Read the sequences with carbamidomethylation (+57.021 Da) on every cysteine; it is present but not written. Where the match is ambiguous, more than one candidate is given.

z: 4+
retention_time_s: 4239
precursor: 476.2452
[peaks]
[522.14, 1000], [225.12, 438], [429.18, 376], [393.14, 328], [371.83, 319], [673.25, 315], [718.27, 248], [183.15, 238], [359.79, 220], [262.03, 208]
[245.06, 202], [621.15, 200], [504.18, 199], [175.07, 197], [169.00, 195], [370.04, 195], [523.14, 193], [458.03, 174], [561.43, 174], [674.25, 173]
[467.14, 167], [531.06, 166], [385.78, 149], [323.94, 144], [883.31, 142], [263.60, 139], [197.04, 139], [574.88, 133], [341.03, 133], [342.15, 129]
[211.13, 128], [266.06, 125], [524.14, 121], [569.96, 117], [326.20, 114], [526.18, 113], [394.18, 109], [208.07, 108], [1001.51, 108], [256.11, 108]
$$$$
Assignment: SHFGPFPLLTSPVEMSR - 99%
Chemical formula: C87H132N22O24S; Theoretical neutral mass: 1900.9506 Da; Matched intensity: 62%; Bonds covered: 12 of 16
Labelled peaks: 522.14 y4, 225.12 b2, 429.18 b4, 393.14 y3, 673.25 b6, 718.27 y6, 359.79 y6(2+), 262.03 y2, 245.06 y2-NH3, 621.15 y5, 504.18 y4-H2O, 175.07 y1, 523.14 y4 iso1, 674.25 b6 iso1, 385.78 b7(2+), 883.31 b8, 263.60 b5(2+), 197.04 a2 or y3(2+), 526.18 b5, 394.18 y3 iso1

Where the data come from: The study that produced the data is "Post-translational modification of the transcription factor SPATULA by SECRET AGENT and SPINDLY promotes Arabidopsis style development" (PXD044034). organism=Arabidopsis thaliana. The sample: material: inflorescence. The protease here was trypsin. Tandem mass spectra were obtained on Orbitrap Fusion by means of HCD fragmentation. Low-resolution MS/MS; allow 0.5 m/z on fragment masses.